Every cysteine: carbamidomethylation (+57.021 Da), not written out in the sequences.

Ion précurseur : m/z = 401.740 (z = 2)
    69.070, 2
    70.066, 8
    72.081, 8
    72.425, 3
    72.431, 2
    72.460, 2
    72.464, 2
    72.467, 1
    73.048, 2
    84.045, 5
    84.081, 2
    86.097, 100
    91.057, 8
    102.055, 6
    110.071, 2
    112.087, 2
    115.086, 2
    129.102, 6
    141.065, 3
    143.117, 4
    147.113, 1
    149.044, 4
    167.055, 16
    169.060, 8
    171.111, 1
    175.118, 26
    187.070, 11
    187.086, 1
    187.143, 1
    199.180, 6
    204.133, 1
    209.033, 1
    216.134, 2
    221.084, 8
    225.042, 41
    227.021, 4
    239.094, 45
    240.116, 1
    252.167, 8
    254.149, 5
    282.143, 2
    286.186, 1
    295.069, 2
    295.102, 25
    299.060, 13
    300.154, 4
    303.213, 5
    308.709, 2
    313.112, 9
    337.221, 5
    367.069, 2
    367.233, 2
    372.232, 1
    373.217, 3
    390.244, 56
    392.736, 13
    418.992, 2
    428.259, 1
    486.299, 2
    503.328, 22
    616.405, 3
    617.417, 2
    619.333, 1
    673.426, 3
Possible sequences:
1. EGLISKR (prob. 0.99)
Explained intensity: 55%
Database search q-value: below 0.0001
Protein match: Pyruvate, phosphate dikinase (ppdK, A0A0K2GF53)
Taxon: Nitrospira moscoviensis
Precursor neutral mass: 801.465 Da
Fragment matches: 84.045: imm. E-H2O, 84.081: imm. K-NH3, 86.097: imm. L/I, 102.055: a1, 112.087: imm. R-NH3, 143.117: int GL-CO, 169.060: b2-H2O, 171.111: int GL, 175.118: y1, 187.070: b2, 216.134: int SK, 252.167: y4++, 282.143: b3-H2O, 286.186: y2-NH3, 300.154: b3, 303.213: y2, 308.709: y5++, 337.221: y6++, 372.232: y3-H2O, 373.217: y3-NH3, 390.244: y3, 392.736: prec-H2O++, 486.299: y4-NH3, 503.328: y4, 616.405: y5, 673.426: y6

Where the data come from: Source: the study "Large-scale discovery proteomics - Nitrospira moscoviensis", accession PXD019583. Species sampled: Nitrospira moscoviensis. Sample conditions: run type: fraction series; strain: M-1; genome: NZ_CP011801.1; material: cells; medium: NOB mineral salts medium with nitrite; setting: membrane bioreactor, steady state; extract: soluble protein fraction, high pH reversed-phase fractionated; fraction: high pH fraction 8. The protease here was trypsin. Measured on Q Exactive.